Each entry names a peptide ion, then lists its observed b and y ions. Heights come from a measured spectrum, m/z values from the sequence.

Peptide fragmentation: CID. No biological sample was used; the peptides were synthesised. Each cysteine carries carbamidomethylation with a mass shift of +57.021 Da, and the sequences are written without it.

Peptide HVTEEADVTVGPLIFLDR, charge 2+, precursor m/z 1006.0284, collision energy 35
338.182	2	b3
403.230	2	y3
467.225	3	b4
550.298	13	y4
565.832	2	y10(2+)
569.772	1	b11(2+)
596.267	9	b5
615.366	2	y11(2+)
663.382	5	y5
667.305	6	b6
674.841	2	b13(2+)
708.398	3	y13(2+)
731.383	2	b14(2+)
776.466	4	y6
782.332	23	b7
804.917	2	b15(2+)
837.441	4	y15(2+)
861.459	5	b16(2+)
873.519	27	y7
881.400	46	b8
887.965	3	y16(2+)
918.973	4	b17(2+)
930.541	100	y8
982.448	20	b9
1029.609	24	y9
1081.516	42	b10
1130.657	59	y10
1138.537	21	b11
1229.725	29	y11
1235.590	1	b12
1344.752	19	y12
1348.674	2	b13
1415.789	14	y13
1461.758	17	b14
1544.832	8	y14
1608.827	3	b15
1673.875	8	y15
1721.911	3	b16
1774.922	37	y16
1836.938	9	b17
1873.991	2	y17

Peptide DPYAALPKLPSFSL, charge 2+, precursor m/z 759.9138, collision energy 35
376.150	4	b3
447.187	8	b4
518.225	20	b5
550.287	22	y5
631.309	72	b6
650.850	14	b12(2+)
653.874	1	y12(2+)
663.371	2	y6
694.366	9	b13(2+)
702.400	2	y13(2+)
728.361	4	b7
791.466	2	y7
856.456	1	b8
888.519	100	y8
969.540	26	b9
1001.603	17	y9
1072.640	15	y10
1143.677	4	y11
1153.625	3	b11
1300.694	7	b12

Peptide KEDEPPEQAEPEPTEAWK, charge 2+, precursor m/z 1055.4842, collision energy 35
333.192	4	y2
373.172	8	b3
404.229	7	y3
502.214	18	b4
533.272	4	y4
599.267	3	b5
625.780	4	b11(2+)
634.320	6	y5
696.320	2	b6
731.372	45	y6
756.354	2	y13(2+)
789.352	2	b14(2+)
804.881	78	y14(2+)
825.362	18	b7
853.873	2	b15(2+)
860.415	4	y7
869.402	4	y15(2+)
889.392	8	b16(2+)
926.915	2	y16(2+)
953.421	15	b8
957.468	100	y8
982.431	16	b17(2+)
991.437	10	y17(2+)
1024.458	20	b9
1086.510	19	y9
1153.501	67	b10
1157.547	26	y10
1250.554	3	b11
1285.606	10	y11
1379.596	36	b12
1414.649	4	y12
1511.701	16	y13
1577.697	2	b14
1608.754	71	y14
1706.739	10	b15
1737.797	10	y15
1777.776	10	b16
1852.824	2	y16
1963.856	2	b17

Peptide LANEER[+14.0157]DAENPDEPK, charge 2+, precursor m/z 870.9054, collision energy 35
244.166	2	y2
373.208	7	y3
428.214	1	b4
488.235	3	y4
557.257	1	b5
585.288	23	y5
592.781	4	y10(2+)
627.291	3	b11(2+)
657.302	8	y11(2+)
684.805	2	b12(2+)
699.331	25	y6
721.823	2	y12(2+)
727.373	3	b6
749.326	2	b13(2+)
778.845	5	y13(2+)
814.363	3	y14(2+)
828.373	2	y7
842.400	20	b7
899.411	15	y8
913.437	6	b8
1014.437	7	y9
1042.480	37	b9
1156.523	55	b10
1184.554	4	y10
1253.576	1	b11
1313.597	4	y11
1368.603	76	b12
1497.645	100	b13

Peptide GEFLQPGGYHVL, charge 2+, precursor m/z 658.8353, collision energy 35
334.140	14	b3
368.229	1	y3
447.224	19	b4
531.293	1	y4
565.803	8	y10(2+)
575.282	34	b5
588.314	2	y5
593.288	7	b11(2+)
645.336	2	y6
729.357	1	b7
742.388	100	y7
870.447	12	y8
983.531	4	y9
1086.500	5	b10

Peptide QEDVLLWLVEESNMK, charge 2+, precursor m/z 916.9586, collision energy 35
258.108	4	b2
278.153	2	y2
373.135	5	b3
392.196	14	y3
418.695	2	y7(2+)
472.204	14	b4
475.237	7	y8(2+)
479.228	16	y4
568.276	27	y9(2+)
585.288	14	b5
608.271	21	y5
624.818	14	y10(2+)
681.360	29	y11(2+)
698.372	36	b6
730.895	16	y12(2+)
737.313	50	y6
788.408	27	y13(2+)
836.382	57	y7
852.929	62	y14(2+)
884.451	100	b7
949.466	75	y8
997.535	23	b8
1096.604	27	b9
1135.545	93	y9
1225.646	23	b10
1248.629	45	y10
1354.689	14	b11
1361.713	25	y11
1441.721	11	b12
1460.782	5	y12
1555.764	5	b13
1575.809	7	y13
1686.804	18	b14
1704.851	7	y14

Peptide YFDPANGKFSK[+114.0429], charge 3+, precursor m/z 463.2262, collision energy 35
261.156	6	y1
311.139	29	b2
312.179	6	y4(2+)
340.690	2	y5(2+)
348.188	3	y2
397.711	6	y6(2+)
426.166	21	b3
433.230	3	y7(2+)
447.211	1	b8(2+)
481.756	66	y8(2+)
495.256	5	y3
520.745	2	b9(2+)
523.219	5	b4
539.270	100	y9(2+)
564.261	3	b10(2+)
594.256	4	b5
612.804	12	y10(2+)
680.373	5	y5
708.299	1	b6
794.416	6	y6

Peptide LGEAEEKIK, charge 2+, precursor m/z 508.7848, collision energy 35
147.113	3	y1
171.113	15	b2
260.197	8	y2
300.155	13	b3
359.211	6	y6(2+)
371.193	12	b4
388.292	19	y3
423.732	36	y7(2+)
452.243	100	y8(2+)
500.235	30	b5
517.334	21	y4
629.278	13	b6
646.377	36	y5
717.414	64	y6
757.373	13	b7
846.457	24	y7
870.457	40	b8
903.478	32	y8